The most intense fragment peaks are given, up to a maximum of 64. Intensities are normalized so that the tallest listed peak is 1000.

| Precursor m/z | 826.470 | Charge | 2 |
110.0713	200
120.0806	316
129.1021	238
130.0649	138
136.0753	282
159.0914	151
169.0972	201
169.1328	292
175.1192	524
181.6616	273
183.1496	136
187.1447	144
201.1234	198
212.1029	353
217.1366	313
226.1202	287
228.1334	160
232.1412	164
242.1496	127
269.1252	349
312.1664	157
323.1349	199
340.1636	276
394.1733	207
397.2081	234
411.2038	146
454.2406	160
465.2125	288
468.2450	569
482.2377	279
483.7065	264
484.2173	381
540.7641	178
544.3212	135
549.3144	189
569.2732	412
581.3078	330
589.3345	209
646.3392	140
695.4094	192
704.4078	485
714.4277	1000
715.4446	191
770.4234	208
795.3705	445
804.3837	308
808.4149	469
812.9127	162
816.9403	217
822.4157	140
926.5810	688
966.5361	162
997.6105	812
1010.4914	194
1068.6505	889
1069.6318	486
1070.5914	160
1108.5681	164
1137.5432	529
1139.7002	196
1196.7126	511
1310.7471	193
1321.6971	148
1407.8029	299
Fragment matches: y1 +R (175.12) | y5 (544.32) | y7 +GL (714.43) | y9 +VI (926.58) | y10 +A (997.61) | y11 +A (1068.65) | y12 +A (1139.70) | y13 +G (1196.71) | y14 +N (1310.75) | y15 +P (1407.80) | y15^2 (704.41) | a2 (217.14) | internal-AAV (242.15) | internal-PNG (269.13) | internal-PNGA (340.16) | internal-PNGAAA (482.24)
Assignment: IMPNGAAAVIGLQLGAR 99%
Theoretical neutral mass: 1650.9239 Da
Bond coverage: 10 of 16
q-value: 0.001
Organism: Mycobacterium tuberculosis
Measured neutral mass: 1650.925 Da
Stretches of unproven order: I1-M2, V9-I10, G11-L12, Q13-A16

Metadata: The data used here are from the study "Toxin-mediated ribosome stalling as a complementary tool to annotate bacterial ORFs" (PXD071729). This one is from Mycobacterium tuberculosis H37Rv. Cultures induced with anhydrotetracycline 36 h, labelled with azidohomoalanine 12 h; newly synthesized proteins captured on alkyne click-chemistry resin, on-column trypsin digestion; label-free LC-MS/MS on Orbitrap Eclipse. The digesting enzyme was trypsin. Source instrument: Orbitrap Eclipse.